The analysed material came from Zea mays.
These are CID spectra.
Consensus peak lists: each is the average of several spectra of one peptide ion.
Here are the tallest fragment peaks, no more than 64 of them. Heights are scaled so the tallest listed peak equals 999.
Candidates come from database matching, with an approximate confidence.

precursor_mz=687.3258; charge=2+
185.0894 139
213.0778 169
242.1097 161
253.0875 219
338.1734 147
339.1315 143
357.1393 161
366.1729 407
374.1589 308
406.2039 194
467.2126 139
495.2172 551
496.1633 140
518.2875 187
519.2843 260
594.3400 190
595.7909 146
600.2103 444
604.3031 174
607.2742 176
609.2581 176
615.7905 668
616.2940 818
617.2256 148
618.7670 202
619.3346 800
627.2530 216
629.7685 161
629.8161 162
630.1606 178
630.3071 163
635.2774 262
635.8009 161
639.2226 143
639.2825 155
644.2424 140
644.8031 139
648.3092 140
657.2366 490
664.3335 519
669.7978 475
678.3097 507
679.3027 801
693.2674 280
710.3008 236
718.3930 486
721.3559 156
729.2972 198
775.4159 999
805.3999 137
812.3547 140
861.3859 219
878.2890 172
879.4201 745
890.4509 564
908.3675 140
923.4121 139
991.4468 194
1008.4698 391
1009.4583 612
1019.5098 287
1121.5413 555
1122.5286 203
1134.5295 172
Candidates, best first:
* DHLENTPGFSTR [0.99]
PTMs: none | Calculated monoisotopic mass: 1372.6371 Da | Explained intensity: 29%
Assignments: 253.0875 b2, 338.1734 a3, 366.1729 b3, 467.2126 a4, 495.2172 b4, 609.2581 b5, 629.8161 y11 2+, 630.3071 y11 2+ isotope, 664.3335 y6, 678.3097 prec-H2O 2+, 693.2674 b6-NH3, 710.3008 b6, 879.4201 y8, 991.4468 y9-NH3, 1008.4698 y9, 1121.5413 y10, 1122.5286 y10 isotope